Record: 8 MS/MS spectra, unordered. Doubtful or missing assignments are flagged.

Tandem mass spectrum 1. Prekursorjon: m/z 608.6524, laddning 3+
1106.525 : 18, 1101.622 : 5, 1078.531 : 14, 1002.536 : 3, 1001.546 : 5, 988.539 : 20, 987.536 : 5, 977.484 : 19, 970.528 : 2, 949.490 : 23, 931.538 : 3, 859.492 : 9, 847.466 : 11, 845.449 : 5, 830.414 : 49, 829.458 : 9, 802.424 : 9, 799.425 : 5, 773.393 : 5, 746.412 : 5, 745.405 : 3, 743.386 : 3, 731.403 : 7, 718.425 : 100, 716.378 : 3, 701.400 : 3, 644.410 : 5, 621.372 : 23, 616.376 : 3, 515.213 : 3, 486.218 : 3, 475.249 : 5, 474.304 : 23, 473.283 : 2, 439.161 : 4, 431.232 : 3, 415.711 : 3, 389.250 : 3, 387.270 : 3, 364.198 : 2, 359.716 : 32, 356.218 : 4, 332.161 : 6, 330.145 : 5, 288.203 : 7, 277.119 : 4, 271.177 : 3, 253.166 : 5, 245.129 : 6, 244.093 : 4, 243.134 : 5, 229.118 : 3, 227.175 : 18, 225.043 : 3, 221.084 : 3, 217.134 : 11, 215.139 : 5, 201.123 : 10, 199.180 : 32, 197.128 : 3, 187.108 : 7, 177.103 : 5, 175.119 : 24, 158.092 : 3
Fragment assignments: 718.425 y6 | 830.414 b8 | 359.716 y6^2 | 175.119 y1 | 621.372 y5 | 949.490 a9 | 474.304 y4 | 977.484 b9 | 1106.525 b10 | 1078.531 a10 | 217.134 PF-CO internal | 847.466 y7 | 829.458 y7-H2O | 802.424 a8 | 288.203 y2 | 187.108 SV internal | 332.161 PFS internal | 245.129 PF internal | 773.393 b7 | 253.166 b2-NH3 | 277.119 FE internal | 716.378 b6 | 701.400 y6-NH3 | 158.092 y1-NH3 | 271.177 y2-NH3 | 415.711 b8^2 | 431.232 PFSV internal | 387.270 y3
Candidate: LRVD(-18.01)YSGGFEPFSVLR (tentative); or LRVDYS(-18.01)GGFEPFSVLR (doubtful)

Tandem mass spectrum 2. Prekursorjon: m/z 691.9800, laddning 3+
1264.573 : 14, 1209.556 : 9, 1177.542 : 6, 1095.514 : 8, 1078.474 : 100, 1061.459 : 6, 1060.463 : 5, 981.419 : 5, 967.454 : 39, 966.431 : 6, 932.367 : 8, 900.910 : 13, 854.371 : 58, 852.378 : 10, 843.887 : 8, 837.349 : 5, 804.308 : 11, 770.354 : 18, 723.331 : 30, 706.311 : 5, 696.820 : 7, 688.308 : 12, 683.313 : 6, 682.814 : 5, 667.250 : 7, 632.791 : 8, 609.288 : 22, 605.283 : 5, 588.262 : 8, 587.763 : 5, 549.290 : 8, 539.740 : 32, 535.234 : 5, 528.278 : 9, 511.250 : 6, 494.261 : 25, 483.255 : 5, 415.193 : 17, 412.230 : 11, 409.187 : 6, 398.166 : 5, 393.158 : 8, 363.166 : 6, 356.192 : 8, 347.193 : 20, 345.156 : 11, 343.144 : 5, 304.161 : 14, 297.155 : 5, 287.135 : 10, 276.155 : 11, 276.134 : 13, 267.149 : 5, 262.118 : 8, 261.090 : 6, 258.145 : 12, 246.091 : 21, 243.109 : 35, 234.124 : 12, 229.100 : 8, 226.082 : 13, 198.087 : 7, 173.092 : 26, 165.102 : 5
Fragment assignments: 1078.474 y8 | 539.740 y8^2 | 770.354 y12^2 | 1264.573 y10 | 900.910 y14^2 | 688.308 y11-NH3^2 | 258.145 y2-NH3 | 804.308 PEC(+71.04)EHH internal | 412.230 y3 | 345.156 FQS-H2O internal | 852.378 y6 | 843.887 y13^2 | 393.158 MNF internal | 549.290 y4 | 632.791 y10^2 | 696.820 y11^2 | 667.250 PEC(+71.04)EH internal | 363.166 FQS internal | 966.431 y15^2 | 1177.542 y9 | 409.187 NFF internal | 1061.459 y8-H2O isotope | 1060.463 y8-H2O | 535.234 b5 | 981.419 y7
Candidate: AAMNFFQSVPEC(+71.04)EHHQK (leaning)

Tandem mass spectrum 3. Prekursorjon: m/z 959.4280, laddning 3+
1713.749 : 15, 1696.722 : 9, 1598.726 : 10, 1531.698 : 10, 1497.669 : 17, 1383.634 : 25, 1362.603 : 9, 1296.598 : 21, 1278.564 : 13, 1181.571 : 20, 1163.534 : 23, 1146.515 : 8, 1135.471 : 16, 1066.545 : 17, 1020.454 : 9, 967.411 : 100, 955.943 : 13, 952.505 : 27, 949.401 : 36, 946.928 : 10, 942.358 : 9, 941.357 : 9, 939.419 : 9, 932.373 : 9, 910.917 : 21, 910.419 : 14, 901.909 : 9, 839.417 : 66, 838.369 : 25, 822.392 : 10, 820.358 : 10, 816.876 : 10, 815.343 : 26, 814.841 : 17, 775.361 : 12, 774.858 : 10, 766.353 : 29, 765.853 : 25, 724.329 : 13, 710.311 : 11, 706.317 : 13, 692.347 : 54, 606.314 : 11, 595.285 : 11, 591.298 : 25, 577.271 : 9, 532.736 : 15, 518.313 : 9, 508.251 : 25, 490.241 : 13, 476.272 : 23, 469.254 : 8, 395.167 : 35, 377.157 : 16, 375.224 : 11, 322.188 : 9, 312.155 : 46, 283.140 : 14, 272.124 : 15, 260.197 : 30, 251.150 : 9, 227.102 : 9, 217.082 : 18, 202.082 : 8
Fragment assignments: 967.411 b8 | 839.417 y7 | 692.347 y6 | 312.155 PVD internal | 949.401 b8-H2O | 395.167 b3 | 260.197 y2 | 952.505 y8 | 508.251 b4 | 838.369 b7 | 1383.634 y12 | 591.298 y5 | 476.272 y4 | 1163.534 b10 | 1296.598 y11 | 1181.571 y10 | 217.082 SE internal | 1497.669 y13 | 1066.545 y9 | 377.157 b3-H2O | 1713.749 y15 | 532.736 b9^2 | 1278.564 b11 | 724.329 b6 | 490.241 b4-H2O | 706.317 b6-H2O | 595.285 b5 | 375.224 y3 | 822.392 y7-NH3 | 1598.726 y14 | 820.358 b7-H2O | 946.928 y17-NH3^2 | 251.150 HL internal | 227.102 EP internal | 577.271 b5-H2O | 939.419 a8 | 1696.722 y15-NH3 | 202.082 NS internal | 1146.515 b10-NH3
Candidate: EQHLSENEPVDTNSDN(+0.98)NLFTDTDLK (fairly confident)

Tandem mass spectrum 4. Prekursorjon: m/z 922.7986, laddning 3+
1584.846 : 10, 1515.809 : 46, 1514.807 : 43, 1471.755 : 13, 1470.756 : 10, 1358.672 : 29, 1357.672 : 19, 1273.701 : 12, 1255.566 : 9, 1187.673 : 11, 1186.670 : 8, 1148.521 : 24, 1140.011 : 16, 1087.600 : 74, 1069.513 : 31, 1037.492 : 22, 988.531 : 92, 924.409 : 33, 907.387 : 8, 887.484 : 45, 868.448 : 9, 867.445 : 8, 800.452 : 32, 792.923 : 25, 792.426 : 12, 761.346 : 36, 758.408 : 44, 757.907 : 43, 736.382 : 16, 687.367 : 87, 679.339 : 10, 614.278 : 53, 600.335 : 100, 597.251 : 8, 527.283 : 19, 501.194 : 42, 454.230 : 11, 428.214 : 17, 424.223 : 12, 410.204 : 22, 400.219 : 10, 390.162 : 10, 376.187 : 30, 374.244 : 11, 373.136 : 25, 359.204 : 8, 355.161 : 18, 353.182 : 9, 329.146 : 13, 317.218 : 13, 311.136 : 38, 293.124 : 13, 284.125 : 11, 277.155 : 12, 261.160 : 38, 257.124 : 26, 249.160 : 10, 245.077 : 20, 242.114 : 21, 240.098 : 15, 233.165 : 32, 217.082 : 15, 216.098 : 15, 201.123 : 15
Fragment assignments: 600.335 y6 | 988.531 y10 | 687.367 y7 | 1087.600 y11 | 614.278 b5 | 1515.809 y16 isotope | 887.484 y9 | 758.408 y16^2 isotope | 1514.807 y16 | 757.907 y16^2 | 501.194 b4 | 261.160 LF internal | 311.136 FY internal | 761.346 b6 | 924.409 b7 | 233.165 LF-CO internal | 800.452 y8 | 257.124 QQ internal | 373.136 b3 | 1037.492 b8 | 242.114 PGS internal | 245.077 b2 | 527.283 PGSSVV internal | 355.161 PGEA internal | 428.214 PGSSV internal | 216.098 SQ internal | 217.082 a2 | 201.123 IS internal | 317.218 y3 | 329.146 PGSS internal | 1273.701 y13 | 424.223 LFY internal | 277.155 YI internal | 1187.673 y12 isotope | 454.230 PGEAV internal | 284.125 PGE internal | 249.160 YI-CO internal | 1186.670 y12 | 907.387 b7-NH3 | 597.251 b5-NH3
Candidate: N(+0.98)EQQLFYISQPGSSVVTSLSPGEAVK (fairly confident)

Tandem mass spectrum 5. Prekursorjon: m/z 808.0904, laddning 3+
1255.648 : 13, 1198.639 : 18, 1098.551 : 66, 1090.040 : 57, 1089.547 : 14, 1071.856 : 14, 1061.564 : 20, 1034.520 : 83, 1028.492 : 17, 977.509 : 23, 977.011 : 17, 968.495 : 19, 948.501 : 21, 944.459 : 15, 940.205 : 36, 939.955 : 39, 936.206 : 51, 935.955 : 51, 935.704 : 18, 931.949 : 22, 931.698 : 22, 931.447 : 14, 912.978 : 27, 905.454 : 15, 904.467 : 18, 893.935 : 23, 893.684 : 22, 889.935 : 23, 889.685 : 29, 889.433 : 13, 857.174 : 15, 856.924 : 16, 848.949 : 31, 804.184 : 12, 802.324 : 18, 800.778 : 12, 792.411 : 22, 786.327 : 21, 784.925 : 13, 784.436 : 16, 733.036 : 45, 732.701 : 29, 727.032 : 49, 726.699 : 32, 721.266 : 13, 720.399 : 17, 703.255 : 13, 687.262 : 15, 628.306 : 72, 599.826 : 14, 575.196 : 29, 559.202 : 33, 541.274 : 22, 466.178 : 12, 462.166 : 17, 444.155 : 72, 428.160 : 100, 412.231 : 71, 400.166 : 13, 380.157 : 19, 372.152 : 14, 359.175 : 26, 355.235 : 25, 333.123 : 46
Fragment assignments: 1034.520 y17^2 | 1098.551 y18^2 | 1090.040 y18-NH3^2 | 733.036 y18^3 isotope | 848.949 y14^2 | 732.701 y18^3 | 912.978 y15^2 | 355.235 b3 | 977.509 y16^2 isotope | 792.411 y7 | 948.501 y8 | 968.495 y16-NH3^2 | 1198.639 y10 | 904.467 y15-NH3^2 | 720.399 y12^2 | 977.011 y16^2 | 372.152 QDQ internal | 1089.547 y18-H2O^2 | 599.826 y10^2
Candidate: LIQDQQEQIQHLK(+27.99)STTNELK (leaning); or LIQDQQEQIQHLKSTTNELK(+27.99) (doubtful)

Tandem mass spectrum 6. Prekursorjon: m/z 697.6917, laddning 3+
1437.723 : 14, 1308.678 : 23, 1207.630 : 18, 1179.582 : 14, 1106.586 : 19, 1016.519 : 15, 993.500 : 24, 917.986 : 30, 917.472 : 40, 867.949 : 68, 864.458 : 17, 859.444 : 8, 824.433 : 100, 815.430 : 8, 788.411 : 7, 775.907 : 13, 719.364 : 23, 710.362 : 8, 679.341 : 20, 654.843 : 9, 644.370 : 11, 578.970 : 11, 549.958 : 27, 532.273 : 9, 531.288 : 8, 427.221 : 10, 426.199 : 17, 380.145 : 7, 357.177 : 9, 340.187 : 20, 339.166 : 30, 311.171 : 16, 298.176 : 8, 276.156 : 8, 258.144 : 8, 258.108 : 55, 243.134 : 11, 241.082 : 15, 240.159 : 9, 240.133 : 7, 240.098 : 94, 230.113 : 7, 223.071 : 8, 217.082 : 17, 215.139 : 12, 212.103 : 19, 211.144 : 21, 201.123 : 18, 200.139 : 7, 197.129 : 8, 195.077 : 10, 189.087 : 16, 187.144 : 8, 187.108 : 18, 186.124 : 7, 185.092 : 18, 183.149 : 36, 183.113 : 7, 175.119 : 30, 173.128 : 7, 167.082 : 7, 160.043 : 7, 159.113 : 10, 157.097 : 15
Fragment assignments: 824.433 y13^2 | 240.098 b2-H2O | 867.949 y14^2 | 258.108 b2 | 183.149 PL-CO internal | 339.166 b3-H2O | 993.500 y7 | 1308.678 y10 | 719.364 y11^2 | 211.144 PL internal | 679.341 y5 | 340.187 PLE internal | 1106.586 y8 | 187.108 VS internal | 1207.630 y9 | 185.092 SP internal | 864.458 y6 | 426.199 b4-H2O | 157.097 SP-CO internal | 241.082 b2-NH3 | 1437.723 y11 | 775.907 y12^2 | 215.139 TL internal | 578.970 y14^3 | 243.134 LE internal | 427.221 SPLE internal | 159.113 VS-CO internal | 532.273 y4 | 654.843 y10^2 | 357.177 b3 | 298.176 SPL internal | 258.144 y2-H2O | 276.156 y2 | 710.362 y11-H2O^2 | 859.444 y14-NH3^2 | 815.430 y13-H2O^2 | 187.144 TL-CO internal | 197.129 TL-H2O internal | 167.082 SP-H2O internal | 230.113 a2
Candidate: EQVSPLETTLEK(+57.02)FQQEK (leaning)

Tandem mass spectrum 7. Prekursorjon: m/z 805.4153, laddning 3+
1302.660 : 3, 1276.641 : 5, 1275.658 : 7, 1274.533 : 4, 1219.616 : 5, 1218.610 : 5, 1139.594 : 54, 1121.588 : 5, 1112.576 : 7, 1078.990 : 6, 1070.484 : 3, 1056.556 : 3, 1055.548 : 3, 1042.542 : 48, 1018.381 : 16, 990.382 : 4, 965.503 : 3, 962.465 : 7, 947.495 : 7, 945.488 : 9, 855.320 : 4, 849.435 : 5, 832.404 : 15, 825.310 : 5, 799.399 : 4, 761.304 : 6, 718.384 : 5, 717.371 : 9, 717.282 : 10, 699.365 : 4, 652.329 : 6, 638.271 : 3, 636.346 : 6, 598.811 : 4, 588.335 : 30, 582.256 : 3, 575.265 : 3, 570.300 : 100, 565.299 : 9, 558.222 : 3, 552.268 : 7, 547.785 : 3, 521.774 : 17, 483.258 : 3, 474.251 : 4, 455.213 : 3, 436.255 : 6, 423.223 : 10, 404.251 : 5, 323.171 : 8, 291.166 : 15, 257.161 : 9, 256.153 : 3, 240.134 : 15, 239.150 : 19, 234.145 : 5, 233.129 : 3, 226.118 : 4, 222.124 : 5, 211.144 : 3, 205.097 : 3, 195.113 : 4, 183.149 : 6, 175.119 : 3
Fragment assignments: -
Candidate: not identified

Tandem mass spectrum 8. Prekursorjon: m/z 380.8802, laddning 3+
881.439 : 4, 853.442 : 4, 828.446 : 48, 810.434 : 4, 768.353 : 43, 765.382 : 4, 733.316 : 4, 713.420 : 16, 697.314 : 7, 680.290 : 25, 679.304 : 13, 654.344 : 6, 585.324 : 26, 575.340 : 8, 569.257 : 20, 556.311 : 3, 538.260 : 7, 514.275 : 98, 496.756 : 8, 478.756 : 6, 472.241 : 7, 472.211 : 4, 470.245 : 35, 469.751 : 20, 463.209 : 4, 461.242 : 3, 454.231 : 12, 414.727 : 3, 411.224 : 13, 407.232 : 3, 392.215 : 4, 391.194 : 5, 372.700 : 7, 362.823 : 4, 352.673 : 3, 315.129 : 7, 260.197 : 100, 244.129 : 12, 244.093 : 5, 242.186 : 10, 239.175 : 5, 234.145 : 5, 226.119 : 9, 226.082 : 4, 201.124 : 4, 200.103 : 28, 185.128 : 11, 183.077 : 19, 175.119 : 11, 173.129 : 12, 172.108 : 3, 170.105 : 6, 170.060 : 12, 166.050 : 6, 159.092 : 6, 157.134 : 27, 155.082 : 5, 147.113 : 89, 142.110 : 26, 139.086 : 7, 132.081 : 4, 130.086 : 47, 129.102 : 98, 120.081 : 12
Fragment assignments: 260.197 y2 | 129.102 y1-H2O | 514.275 y9^2 | 147.113 y1 | 828.446 y7 | 130.086 y1-NH3 | 470.245 y8-NH3^2 | 200.103 AQ internal | 157.134 a2 | 585.324 y5 | 469.751 y8-H2O^2 | 713.420 y6 | 454.231 y4-H2O | 244.129 DK internal | 185.128 b2 | 242.186 y2-H2O | 315.129 AQD internal | 472.241 y4 | 478.756 y8^2 | 244.093 QD internal | 881.439 b8 | 810.434 y7-H2O | 853.442 a8 | 556.311 b5 | 172.108 AQ-CO internal | 414.727 y7^2
Candidate: IAQDKLN(-17.03)DIK (leaning)

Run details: Source organism: Homo sapiens. Proteins were digested with trypsin. Instrument of acquisition: Orbitrap Exploris 480. The peak lists were processed by MaxQuant, which moves fragments of known charge to their 1+ m/z.